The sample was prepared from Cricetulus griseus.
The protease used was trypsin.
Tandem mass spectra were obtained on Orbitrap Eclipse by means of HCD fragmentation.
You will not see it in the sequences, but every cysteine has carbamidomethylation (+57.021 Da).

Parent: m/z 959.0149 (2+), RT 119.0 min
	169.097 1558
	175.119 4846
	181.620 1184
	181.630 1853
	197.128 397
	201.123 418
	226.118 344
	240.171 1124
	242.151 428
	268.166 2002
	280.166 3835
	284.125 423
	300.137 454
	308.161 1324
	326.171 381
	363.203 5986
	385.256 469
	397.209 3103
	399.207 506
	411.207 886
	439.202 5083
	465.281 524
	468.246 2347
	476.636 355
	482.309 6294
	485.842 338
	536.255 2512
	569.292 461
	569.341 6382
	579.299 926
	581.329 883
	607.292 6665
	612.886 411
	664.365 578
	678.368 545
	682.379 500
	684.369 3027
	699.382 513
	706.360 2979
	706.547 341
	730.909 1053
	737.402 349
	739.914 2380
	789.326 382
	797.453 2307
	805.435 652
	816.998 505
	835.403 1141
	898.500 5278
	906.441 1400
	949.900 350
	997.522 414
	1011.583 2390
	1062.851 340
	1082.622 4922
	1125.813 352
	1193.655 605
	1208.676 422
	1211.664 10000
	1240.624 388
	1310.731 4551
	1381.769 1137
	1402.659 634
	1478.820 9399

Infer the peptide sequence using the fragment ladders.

The precursor ion at m/z 959.0149 carries charge 2+, so its neutral mass is 1916.015 Da.

y series (read from the C-terminus; start 19.018, water plus a proton):
y1 175.119: +156.101 = R
y3 385.256: +210.137 = possibly L/I + P (order not shown)
y4 482.309: +97.053 = P
y5 569.341: +87.032 = S
y6 684.369: +115.028 = D
y7 797.453: +113.084 = L/I
y8 898.500: +101.047 = T
y9 1011.583: +113.083 = L/I
y10 1082.622: +71.039 = A
y11 1211.664: +129.042 = E
y12 1310.731: +99.067 = V
y13 1381.769: +71.038 = A
y14 1478.820: +97.051 = P
How far from the last y ion to MH+? 438.20 = residues not identified by this step

In the b series, reading runs from the N-terminus and begins at a proton (1.007):
b 308.161: +307.154 = residues not identified by this step
b 439.202: +131.041 = M
b 536.255: +97.053 = P
b 607.292: +71.037 = A
b 706.360: +99.068 = V
b 835.403: +129.043 = E
b 906.441: +71.038 = A

Together the steps give (307.154 Da)MPAVEALTLDSP(210.137 Da)R, with each open stretch written as its mass. L is written for L/I.

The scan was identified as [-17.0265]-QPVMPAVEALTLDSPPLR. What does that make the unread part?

- [-17.0265]-QPV: calculated 307.153, observed 307.154
- PL: calculated 210.137, observed 210.137
Total: 1916.008 Da calculated, 1916.015 Da from the precursor.

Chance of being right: 0.99
Marked peaks:
1211.664,y11
1478.820,y14
607.292,b6
569.341,y5
482.309,y4
898.500,y8
439.202,b4
1082.622,y10
175.119,y1
1310.731,y12
280.166,a3
397.209,internal PAVE
684.369,y6
706.360,b7
536.255,b5
1011.583,y9
739.914,y14^2
468.246,internal PAVEA
797.453,y7
268.166,internal PAV
169.097,internal PA
906.441,b9
308.161,b3
835.403,b8
1381.769,y13
730.909,y14-H2O^2
579.299,a6
411.207,a4
581.329,internal PAVEAL
805.435,y15^2
1193.655,y11-H2O
678.368,a7
465.281,y4-NH3
399.207,internal VMPA
682.379,y13-H2O^2
385.256,y3
300.137,internal MPA
197.128,internal PV